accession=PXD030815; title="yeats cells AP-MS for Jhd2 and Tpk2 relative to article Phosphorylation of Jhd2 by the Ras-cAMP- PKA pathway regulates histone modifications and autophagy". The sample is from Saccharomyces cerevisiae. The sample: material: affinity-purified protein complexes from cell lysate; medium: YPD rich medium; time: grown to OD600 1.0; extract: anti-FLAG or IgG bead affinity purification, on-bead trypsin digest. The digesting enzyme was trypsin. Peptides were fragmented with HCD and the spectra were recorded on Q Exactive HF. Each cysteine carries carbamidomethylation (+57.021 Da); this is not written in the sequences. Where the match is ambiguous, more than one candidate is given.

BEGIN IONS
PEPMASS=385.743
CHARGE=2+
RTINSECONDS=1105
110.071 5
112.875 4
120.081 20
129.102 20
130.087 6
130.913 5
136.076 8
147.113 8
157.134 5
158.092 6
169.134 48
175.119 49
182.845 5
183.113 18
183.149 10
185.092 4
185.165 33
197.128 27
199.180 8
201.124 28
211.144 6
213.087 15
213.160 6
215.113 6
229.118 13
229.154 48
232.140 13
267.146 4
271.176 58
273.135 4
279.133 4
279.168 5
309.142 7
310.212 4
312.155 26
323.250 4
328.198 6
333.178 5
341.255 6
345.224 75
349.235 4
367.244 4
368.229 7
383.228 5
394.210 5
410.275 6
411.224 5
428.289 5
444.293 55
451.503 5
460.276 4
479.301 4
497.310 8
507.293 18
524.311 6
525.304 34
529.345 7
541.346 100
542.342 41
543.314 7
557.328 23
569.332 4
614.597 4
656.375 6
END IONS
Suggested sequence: KVISNPL
Reliability: likely
Interpreted peaks: 211.14: b(2)-NH3, 229.15: y(2), 323.25: b(3)-H2O, 341.26: b(3), 410.28: b(4)-H2O, 428.29: b(4), 524.31: b(5)-H2O, 525.30: b(5)-NH3, 543.31: y(5)